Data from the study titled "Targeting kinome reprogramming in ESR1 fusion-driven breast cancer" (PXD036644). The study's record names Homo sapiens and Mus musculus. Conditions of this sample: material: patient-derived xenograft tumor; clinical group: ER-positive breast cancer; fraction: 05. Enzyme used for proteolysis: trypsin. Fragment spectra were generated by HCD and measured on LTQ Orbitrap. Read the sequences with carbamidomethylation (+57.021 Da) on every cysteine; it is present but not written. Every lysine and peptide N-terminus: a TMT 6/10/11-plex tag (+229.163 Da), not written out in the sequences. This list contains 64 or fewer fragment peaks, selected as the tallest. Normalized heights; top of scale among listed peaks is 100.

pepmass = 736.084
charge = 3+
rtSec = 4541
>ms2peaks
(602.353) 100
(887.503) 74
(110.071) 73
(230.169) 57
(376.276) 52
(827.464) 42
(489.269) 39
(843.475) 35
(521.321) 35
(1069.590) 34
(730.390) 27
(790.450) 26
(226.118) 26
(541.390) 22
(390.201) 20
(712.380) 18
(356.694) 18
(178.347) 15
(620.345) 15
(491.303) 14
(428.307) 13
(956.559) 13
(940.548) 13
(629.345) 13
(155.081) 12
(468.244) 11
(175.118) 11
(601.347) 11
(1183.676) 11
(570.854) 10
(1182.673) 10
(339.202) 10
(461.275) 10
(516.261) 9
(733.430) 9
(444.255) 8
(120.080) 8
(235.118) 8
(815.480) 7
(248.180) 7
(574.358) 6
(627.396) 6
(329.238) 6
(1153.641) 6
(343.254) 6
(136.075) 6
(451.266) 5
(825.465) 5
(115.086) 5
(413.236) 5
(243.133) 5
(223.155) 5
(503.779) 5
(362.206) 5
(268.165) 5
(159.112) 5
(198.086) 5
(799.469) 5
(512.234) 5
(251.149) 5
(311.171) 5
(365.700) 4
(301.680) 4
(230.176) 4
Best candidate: CVLPQLELHPGLEDK (99%)
Calculated monoisotopic mass: 2205.2233 Da | Intensity explained: 67% | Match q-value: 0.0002 | Protein: E3 ubiquitin-protein ligase TRIM56 (Trim56, Q80VI1) | Organism: Mus musculus | Precursor neutral mass: 2205.230 Da | Stretches of unproven order: P4-Q5
Identified fragments: H immonium (110.071) | internal PG (155.081) | internal LH-CO (223.155) | internal PQ (226.118) | tag ion (230.169) | internal HP (235.118) | internal LE (243.133) | internal LH (251.149) | internal PGL (268.165) | internal LPQ (339.202) | a1 (362.206) | y1 (376.276) | b1 (390.201) | y6 2+ (444.255) | a2 (461.275) | internal PQLE (468.244) | b2 (489.269) | y2 (491.303) | y7-H2O 2+ (503.779) | internal PGLED (512.234) | a3 (574.358) | b3 (602.353) | y3 (620.345) | y4 (733.430) | y5 (790.450) | a5 (799.469) | b5 (827.464) | y6 (887.503) | b6 (940.548) | b7 (1069.590) | b8 (1182.673) | b8 isotope (1183.676)